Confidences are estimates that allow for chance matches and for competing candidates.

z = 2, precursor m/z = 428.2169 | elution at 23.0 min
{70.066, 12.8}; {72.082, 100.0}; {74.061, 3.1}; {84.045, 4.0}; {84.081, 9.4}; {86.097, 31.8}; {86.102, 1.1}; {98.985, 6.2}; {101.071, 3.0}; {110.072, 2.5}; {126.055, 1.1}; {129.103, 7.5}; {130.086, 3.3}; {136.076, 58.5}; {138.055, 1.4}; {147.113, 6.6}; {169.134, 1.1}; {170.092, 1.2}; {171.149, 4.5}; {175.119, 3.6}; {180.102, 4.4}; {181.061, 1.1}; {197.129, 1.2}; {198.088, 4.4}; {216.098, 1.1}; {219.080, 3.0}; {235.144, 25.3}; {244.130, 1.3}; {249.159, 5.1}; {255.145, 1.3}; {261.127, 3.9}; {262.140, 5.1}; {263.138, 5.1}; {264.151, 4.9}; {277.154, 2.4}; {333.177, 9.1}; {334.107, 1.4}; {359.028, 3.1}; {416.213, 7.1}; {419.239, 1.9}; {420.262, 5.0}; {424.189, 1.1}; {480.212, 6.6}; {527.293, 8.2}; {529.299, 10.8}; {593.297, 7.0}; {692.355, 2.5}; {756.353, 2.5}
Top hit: VYIM[+15.9949]ADK
Estimated confidence: 0.95
Molecular formula: C38H62N8O12S
Theoretical neutral mass: 854.4208 Da
Precursor error: -1.8 ppm
Intensity explained: 79%
Bonds covered: 6 of 6
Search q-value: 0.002
Protein: Green fluorescent protein (GFP, P42212)
Protein positions: 150-156
Species: Aequorea victoria
Precursor neutral mass: 854.419 Da
Specificity: one end was not made by the enzyme
Order not shown by the fragments: none
Identified fragments:
{70.066, 12.8} (unassigned); {72.082, 100.0} (Imm-V); {74.061, 3.1} (unassigned); {84.045, 4.0} (unassigned); {84.081, 9.4} (Imm-K-NH3); {86.097, 31.8} (Imm-L/I); {86.102, 1.1} (unassigned); {98.985, 6.2} (unassigned); {101.071, 3.0} (unassigned); {110.072, 2.5} (unassigned); {126.055, 1.1} (unassigned); {129.103, 7.5} (y1-H2O); {130.086, 3.3} (y1-NH3); {136.076, 58.5} (Imm-Y); {138.055, 1.4} (unassigned); {147.113, 6.6} (y1); {169.134, 1.1} (unassigned); {170.092, 1.2} (unassigned); {171.149, 4.5} (unassigned); {175.119, 3.6} (unassigned); {180.102, 4.4} (unassigned); {181.061, 1.1} (unassigned); {197.129, 1.2} (unassigned); {198.088, 4.4} (unassigned); {216.098, 1.1} (unassigned); {219.080, 3.0} (M[+15.9949]A internal); {235.144, 25.3} (a2); {244.130, 1.3} (y2-H2O); {249.159, 5.1} (YI-CO internal); {255.145, 1.3} (unassigned); {261.127, 3.9} (IM[+15.9949] internal); {262.140, 5.1} (y2); {263.138, 5.1} (b2); {264.151, 4.9} (unassigned); {277.154, 2.4} (YI internal); {333.177, 9.1} (y3); {334.107, 1.4} (M[+15.9949]AD internal); {359.028, 3.1} (unassigned); {416.213, 7.1} (y4-CH4SO); {419.239, 1.9} (unassigned); {420.262, 5.0} (unassigned); {424.189, 1.1} (YIM[+15.9949] internal); {480.212, 6.6} (y4); {527.293, 8.2} (unassigned); {529.299, 10.8} (y5-CH4SO); {593.297, 7.0} (y5); {692.355, 2.5} (unassigned); {756.353, 2.5} (y6)

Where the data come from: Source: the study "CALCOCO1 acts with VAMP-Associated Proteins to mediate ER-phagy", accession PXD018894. Material from Homo sapiens was analysed. Proteins were digested with trypsin. For these measurements the instrument was Q Exactive and fragmentation was done by HCD.